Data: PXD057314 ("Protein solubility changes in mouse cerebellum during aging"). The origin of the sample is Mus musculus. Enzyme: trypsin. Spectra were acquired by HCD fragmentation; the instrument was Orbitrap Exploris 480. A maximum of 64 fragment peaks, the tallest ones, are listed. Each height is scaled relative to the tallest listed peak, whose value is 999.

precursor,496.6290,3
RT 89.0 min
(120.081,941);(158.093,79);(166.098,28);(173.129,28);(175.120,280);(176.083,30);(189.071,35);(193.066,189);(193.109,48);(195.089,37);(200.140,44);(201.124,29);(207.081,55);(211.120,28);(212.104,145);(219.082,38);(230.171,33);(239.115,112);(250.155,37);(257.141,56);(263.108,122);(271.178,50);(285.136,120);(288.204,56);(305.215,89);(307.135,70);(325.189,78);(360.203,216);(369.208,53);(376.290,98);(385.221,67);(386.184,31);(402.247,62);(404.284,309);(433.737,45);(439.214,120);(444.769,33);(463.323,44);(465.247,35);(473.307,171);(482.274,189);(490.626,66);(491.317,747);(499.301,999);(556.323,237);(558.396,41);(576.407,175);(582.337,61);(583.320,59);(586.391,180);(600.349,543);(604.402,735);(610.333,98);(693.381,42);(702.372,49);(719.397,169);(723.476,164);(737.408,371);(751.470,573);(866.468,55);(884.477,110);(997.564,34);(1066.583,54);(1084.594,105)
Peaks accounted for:
| m/z | ion |
|---|---|
| 120.081 | imm F |
| 158.093 | y1-17 |
| 173.129 | internal-SL-28 |
| 175.120 | y1 |
| 201.124 | internal-SL |
| 211.120 | internal-HT-28 |
| 212.104 | internal-PN |
| 239.115 | internal-HT |
| 250.155 | y4^2+ |
| 257.141 | internal-FH-28 |
| 271.178 | y2-17 |
| 285.136 | internal-FH |
| 288.204 | y2 |
| 305.215 | whole tag |
| 325.189 | internal-PNL |
| 360.203 | y6-18^2+ |
| 369.208 | y6^2+ |
| 376.290 | a1 |
| 385.221 | y3-17 |
| 386.184 | internal-FHT |
| 402.247 | y3 |
| 404.284 | b1 |
| 433.737 | y7-18^2+ |
| 444.769 | b5^2+ |
| 463.323 | a2 |
| 473.307 | b2-18 |
| 482.274 | y4-17 |
| 490.626 | prec-18^3+ |
| 491.317 | b2 |
| 499.301 | y4 |
| 576.407 | a3 |
| 582.337 | y5-18 |
| 583.320 | y5-17 |
| 586.391 | b3-18 |
| 600.349 | y5 |
| 604.402 | b3 |
| 719.397 | y6-18 |
| 723.476 | a4 |
| 737.408 | y6 |
| 751.470 | b4 |
| 866.468 | y7-18 |
| 884.477 | y7 |
| 997.564 | y8 |
| 1066.583 | y9-18 |
| 1084.594 | y9 |
Possible peptides:
- (+304.21)-VSLFHTPNLR | 99%
Mods: a TMTpro tag on the N-terminus
Molecular formula: C62[13C]7H111N17[15N]2O17
Precursor error: +4.8 ppm
Intensity explained: 86%
Species: Mus musculus
Precursor neutral mass: 1486.865 Da